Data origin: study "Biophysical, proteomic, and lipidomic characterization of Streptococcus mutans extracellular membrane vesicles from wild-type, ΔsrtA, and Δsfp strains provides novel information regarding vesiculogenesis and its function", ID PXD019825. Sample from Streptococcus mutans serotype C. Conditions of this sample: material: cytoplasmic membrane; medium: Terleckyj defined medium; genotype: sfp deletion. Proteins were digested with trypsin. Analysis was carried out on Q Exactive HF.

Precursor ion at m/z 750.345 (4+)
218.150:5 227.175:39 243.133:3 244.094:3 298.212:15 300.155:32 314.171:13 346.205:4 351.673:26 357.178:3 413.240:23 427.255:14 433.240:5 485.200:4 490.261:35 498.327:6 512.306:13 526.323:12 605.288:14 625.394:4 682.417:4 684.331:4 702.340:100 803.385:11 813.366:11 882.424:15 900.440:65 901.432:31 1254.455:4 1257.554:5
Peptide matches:
1. ILAEVVGYGSNC(cam)DAYHM(ox)TTPTPDGSGAAK: firm
Bond coverage: 14 of 28 | Protein's organism: Streptococcus mutans | Measured neutral mass: 2997.351 Da
Ion assignments:
* 702.340 = y8
* 900.440 = y10
* 227.175 = b2
* 490.261 = y6
* 300.155 = internal AEV
* 351.673 = y8++
* 413.240 = internal LAEV
* 298.212 = b3
* 882.424 = y10-H2O
* 605.288 = y7
* 427.255 = b4
* 314.171 = internal LAE
* 526.323 = b5
* 803.385 = y9
* 498.327 = a5
* 218.150 = y2
* 433.240 = y5
* 684.331 = y8-H2O
* 485.200 = internal PDGSGA
* 682.417 = b7
* 625.394 = b6
* 346.205 = y4